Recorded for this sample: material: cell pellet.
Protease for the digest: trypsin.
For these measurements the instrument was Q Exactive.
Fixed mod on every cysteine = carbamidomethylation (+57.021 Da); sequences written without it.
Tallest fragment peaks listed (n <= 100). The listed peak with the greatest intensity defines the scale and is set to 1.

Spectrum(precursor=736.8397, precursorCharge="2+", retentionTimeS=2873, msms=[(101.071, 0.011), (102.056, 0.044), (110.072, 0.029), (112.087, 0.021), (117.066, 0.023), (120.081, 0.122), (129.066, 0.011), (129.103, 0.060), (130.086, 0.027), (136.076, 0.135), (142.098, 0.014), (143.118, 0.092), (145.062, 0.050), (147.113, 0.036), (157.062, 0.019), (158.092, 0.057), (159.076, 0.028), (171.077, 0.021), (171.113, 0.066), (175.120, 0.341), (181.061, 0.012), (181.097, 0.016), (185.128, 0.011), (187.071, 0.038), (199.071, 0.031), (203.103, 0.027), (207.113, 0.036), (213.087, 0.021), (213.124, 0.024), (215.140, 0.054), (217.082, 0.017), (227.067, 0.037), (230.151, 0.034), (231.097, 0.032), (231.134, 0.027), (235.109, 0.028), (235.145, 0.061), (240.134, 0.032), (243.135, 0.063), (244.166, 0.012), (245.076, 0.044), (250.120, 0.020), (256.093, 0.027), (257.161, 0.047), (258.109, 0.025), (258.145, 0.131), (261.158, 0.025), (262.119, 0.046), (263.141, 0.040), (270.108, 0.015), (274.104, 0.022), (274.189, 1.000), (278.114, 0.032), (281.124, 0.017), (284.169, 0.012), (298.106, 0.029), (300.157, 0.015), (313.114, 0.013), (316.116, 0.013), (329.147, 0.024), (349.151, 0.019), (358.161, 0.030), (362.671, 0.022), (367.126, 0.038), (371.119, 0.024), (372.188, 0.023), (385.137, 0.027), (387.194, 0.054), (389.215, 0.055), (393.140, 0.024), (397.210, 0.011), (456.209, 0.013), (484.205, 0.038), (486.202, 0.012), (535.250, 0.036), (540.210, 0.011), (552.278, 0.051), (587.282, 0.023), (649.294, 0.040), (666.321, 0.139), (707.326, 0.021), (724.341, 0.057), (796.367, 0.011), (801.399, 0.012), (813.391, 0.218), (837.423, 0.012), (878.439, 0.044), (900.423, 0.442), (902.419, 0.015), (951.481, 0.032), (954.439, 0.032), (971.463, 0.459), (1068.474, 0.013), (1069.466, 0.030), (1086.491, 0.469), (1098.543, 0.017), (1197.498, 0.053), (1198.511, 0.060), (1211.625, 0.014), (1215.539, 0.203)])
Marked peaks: 102.06 [imm. E], 112.09 [imm. R-17], 117.07 [a2], 120.08 [imm. F], 136.08 [imm. Y], 143.12 [int. GI-28], 145.06 [b2], 158.09 [y1-17], 159.08 [int. AS], 171.11 [int. GI], 175.12 [y1], 187.07 [int. DA], 207.11 [int. SF-28], 215.14 [int. IE-28], 217.08 [int. ED-28], 227.07 [int. ED-18], 230.15 [a3], 235.11 [int. SF], 240.13 [b3-18], 243.14 [int. IE], 245.08 [int. ED], 250.12 [int. NY-28], 256.09 [int. DAS-18], 257.16 [y2-17], 258.15 [b3], 262.12 [int. FN], 274.10 [int. DAS], 274.19 [y2], 278.11 [int. NY], 298.11 [int. EDA-18], 300.16 [int. GIE], 316.12 [int. EDA], 349.15 [int. SFN], 358.16 [int. IED], 372.19 [y3-17], 387.19 [b4], 389.22 [y3], 393.14 [int. NYD], 484.21 [b5-18], 535.25 [y4-17], 540.21 [int. FNYD], 552.28 [y4], 649.29 [y5-17], 666.32 [y5], 796.37 [y6-17], 813.39 [y6], 900.42 [y7], 954.44 [y8-17], 971.46 [y8], 1068.47 [y9-18], 1069.47 [y9-17], 1086.49 [y9], 1198.51 [y10-17], 1215.54 [y10]
Leading candidate: SGIEDASFNYDVR
Reliability: 99%
Runners-up: n/a
Elemental formula: C63H93N17O24 | Precursor mass error: +4.7 ppm | Backbone bonds with an ion: 11 of 12 | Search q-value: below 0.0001 | Protein: Aminopeptidase (HMPREF9195_01601, A0AA87NSB9) | Residues whose order the peaks leave open: S1-G2
Another precursor seems to contribute: AGEAIIIVTTEDGGK, charge 2, m/z 737.40; its peaks: 129.07 [b2], 147.11 [y1], 258.11 [b3], 261.16 [y3], 329.15 [b4], 707.33 [y7]